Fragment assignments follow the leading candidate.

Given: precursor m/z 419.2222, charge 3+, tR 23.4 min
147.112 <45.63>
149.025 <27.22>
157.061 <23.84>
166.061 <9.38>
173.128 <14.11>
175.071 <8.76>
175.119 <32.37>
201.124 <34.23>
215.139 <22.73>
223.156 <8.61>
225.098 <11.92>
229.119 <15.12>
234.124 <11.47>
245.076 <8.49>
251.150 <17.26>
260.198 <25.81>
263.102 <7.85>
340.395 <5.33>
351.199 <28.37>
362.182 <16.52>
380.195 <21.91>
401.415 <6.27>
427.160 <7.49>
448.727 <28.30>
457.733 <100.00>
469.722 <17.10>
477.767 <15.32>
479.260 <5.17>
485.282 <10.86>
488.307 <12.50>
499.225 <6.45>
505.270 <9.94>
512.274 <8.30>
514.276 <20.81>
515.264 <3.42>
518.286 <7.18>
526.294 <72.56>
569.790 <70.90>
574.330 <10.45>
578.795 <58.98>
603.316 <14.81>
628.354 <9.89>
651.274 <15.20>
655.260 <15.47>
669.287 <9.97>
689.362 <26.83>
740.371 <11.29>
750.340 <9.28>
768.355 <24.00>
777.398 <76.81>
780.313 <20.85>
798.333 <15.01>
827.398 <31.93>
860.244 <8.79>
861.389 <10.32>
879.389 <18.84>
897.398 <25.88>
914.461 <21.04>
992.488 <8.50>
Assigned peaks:
- 147.112: y1
- 260.198: y2
- 488.307: y4
- 777.398: y7
- 914.461: y8
- 457.733: y8 2+
- 514.276: y9 2+
- 578.795: y10 2+
- 229.119: b2
- 479.260: b4
- 768.355: b7
- 897.398: b8
- 380.195: y7-H2O 2+
- 448.727: y8-H2O 2+
- 505.270: y9-H2O 2+
- 569.790: y10-H2O 2+
- 750.340: b7-H2O
- 879.389: b8-H2O
- 201.124: a2
- 157.061: int SS-H2O
- 175.071: int SS
- 223.156: int IH-CO
- 225.098: int HS
- 245.076: int DE
- 251.150: int IH
- 427.160: int HSSD
Likeliest peptide: VEIHSSDEVIK
Conf.: 0.99
PTMs: none | Intensity explained: 57% | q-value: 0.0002 | Observed mass: 1254.645 Da | Order not fixed by the main ion series: S5-D7

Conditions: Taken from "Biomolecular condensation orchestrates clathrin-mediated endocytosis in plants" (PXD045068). Sampled organism(s): Arabidopsis thaliana. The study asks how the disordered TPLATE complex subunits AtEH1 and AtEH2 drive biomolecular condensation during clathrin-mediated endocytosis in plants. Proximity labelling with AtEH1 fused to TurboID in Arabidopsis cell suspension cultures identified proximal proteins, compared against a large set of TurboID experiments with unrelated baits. The sample: strain: PSB-D; material: cell suspension culture. Digestion: trypsin. MS instrument: Q Exactive.